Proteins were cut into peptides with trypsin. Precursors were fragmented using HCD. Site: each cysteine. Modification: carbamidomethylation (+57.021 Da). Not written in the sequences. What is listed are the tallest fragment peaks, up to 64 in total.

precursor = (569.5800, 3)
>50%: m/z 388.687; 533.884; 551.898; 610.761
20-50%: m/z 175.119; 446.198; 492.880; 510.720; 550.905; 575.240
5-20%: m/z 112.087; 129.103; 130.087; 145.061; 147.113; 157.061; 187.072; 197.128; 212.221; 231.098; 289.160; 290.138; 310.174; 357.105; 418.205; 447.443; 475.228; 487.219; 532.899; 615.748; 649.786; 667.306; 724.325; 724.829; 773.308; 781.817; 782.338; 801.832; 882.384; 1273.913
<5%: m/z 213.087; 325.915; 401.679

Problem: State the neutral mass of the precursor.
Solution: Taking the proton mass 1.00728 off the m/z and then multiplying by 3 gives 1705.718 Da.

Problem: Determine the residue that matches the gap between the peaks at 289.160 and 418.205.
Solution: The gap amounts to 129.045; the matching residue is glutamate (E) at residue mass 129.043.

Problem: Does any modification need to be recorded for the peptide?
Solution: Yes, it is modified: deamidation on N9.

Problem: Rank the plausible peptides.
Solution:
1. SGDNLAEEN[Deamidated]SRDENR: 0.99

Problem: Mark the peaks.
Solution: imm R-NH3 112.09, b(2) 145.06, y(1) 175.12, y(2) 289.16, b(4)-NH3 357.11, y(6)²⁺ 388.69, y(3) 418.21, y(7)²⁺ 446.20, b(5) 487.22, y(8)²⁺ 510.72, y(9)²⁺ 575.24, y(10)²⁺ 610.76, y(11)²⁺ 667.31, y(12)²⁺ 724.33, y(12)²⁺ 13C 724.83, y(14)-NH3²⁺ 801.83

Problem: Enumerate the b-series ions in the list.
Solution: b2 and b5.